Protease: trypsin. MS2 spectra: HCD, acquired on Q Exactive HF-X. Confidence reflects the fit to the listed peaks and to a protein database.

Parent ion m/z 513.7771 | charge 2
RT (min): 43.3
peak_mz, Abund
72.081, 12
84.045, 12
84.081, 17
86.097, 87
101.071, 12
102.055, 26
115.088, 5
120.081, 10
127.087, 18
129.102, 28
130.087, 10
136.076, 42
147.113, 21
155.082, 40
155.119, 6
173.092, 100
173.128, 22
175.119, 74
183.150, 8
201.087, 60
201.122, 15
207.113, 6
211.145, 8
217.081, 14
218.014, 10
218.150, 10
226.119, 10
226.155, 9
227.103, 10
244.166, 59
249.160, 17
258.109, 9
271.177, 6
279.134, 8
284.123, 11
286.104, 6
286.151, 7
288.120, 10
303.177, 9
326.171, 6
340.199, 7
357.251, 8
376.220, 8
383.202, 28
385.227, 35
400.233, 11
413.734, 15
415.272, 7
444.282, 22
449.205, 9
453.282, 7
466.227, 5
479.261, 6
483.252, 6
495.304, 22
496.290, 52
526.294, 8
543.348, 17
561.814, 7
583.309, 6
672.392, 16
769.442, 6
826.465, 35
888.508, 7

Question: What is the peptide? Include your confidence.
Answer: AEGPEVSLPK
Match probability: 99%

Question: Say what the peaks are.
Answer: [(72.081, "imm. V"), (84.045, "imm. E-H2O"), (84.081, "imm. K-NH3"), (86.097, "imm. L/I"), (102.055, "imm. E"), (127.087, "GP-CO internal"), (129.102, "y1-H2O"), (130.087, "y1-NH3"), (147.113, "y1"), (155.082, "GP internal"), (173.092, "a2"), (173.128, "SL-CO internal"), (183.150, "LP-CO internal"), (201.087, "b2"), (201.122, "SL internal"), (211.145, "LP internal"), (226.155, "y2-H2O"), (227.103, "PE internal"), (244.166, "y2"), (258.109, "b3"), (284.123, "EGP internal"), (326.171, "PEV internal"), (357.251, "y3"), (376.220, "y7-H2O^2"), (385.227, "y7^2"), (413.734, "y8^2"), (444.282, "y4"), (543.348, "y5"), (672.392, "y6"), (769.442, "y7"), (826.465, "y8")]

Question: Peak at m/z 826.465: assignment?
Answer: At m/z 826.465: y8, corresponding to the last 8 residues (GPEVSLPK), charge 1+.

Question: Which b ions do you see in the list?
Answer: b2 and b3.